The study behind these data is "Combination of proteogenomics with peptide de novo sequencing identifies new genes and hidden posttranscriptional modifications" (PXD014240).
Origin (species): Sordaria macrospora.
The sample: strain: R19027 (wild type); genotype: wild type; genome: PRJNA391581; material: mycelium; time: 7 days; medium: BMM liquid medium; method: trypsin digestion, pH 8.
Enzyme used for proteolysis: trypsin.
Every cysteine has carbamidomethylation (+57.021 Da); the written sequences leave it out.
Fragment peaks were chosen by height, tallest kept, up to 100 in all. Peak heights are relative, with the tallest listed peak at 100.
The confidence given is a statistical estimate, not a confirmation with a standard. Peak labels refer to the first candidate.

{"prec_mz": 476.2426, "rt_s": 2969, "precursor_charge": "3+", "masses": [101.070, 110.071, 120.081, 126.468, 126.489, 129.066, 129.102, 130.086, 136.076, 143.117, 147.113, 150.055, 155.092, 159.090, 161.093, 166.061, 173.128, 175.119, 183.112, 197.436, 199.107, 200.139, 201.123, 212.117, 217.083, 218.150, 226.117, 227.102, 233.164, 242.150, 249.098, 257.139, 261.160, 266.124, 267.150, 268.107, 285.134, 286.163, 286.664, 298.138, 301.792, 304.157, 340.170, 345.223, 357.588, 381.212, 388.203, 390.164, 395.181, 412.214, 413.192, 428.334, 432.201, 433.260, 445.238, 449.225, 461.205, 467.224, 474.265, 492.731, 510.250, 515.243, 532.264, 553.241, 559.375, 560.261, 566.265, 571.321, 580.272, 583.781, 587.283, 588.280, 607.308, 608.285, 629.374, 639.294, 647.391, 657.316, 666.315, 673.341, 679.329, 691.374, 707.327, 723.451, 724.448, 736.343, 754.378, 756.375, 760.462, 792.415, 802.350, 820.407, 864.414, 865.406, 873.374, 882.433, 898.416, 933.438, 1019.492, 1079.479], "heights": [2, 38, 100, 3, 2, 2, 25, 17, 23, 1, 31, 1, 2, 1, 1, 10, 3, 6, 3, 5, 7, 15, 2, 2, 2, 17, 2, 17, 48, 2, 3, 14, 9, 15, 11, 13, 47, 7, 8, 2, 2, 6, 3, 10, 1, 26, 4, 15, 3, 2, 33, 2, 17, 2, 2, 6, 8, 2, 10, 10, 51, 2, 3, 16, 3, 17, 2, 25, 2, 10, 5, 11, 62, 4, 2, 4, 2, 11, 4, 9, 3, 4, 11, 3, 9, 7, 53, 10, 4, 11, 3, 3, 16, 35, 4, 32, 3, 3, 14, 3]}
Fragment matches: {"101.07": "imm. Q", "110.07": "imm. H", "120.08": "imm. F", "129.10": "y1-18", "130.09": "y1-17", "136.08": "imm. Y", "147.11": "y1", "199.11": "int PE-28", "200.14": "y2-18", "201.12": "y2-17", "218.15": "y2", "227.10": "int PE", "233.16": "a2", "257.14": "int FH-28", "261.16": "b2", "266.12": "int HQ", "285.13": "int FH", "304.16": "y5(2+)", "381.21": "y3", "390.16": "int PEY", "413.19": "int FHQ", "432.20": "int FFH", "461.21": "int PEYA", "510.25": "y4", "515.24": "b8-17(2+)", "560.26": "int FFHQ", "583.78": "y9(2+)", "607.31": "y5", "657.32": "y10(2+)", "673.34": "b5", "754.38": "y6", "792.42": "a6", "820.41": "b6", "864.41": "y7-18", "865.41": "y7-17", "882.43": "y7", "1019.49": "y8"}
Leading candidate: LFFHQFPEYAK, near certain, 99%
Molecular formula: C72H95N15O16
Monoisotopic mass: 1425.7081 Da
Mass error: -1.5 ppm
Intensity explained: 74%
Bond coverage: 10 of 10
Residues the ladder does not order: none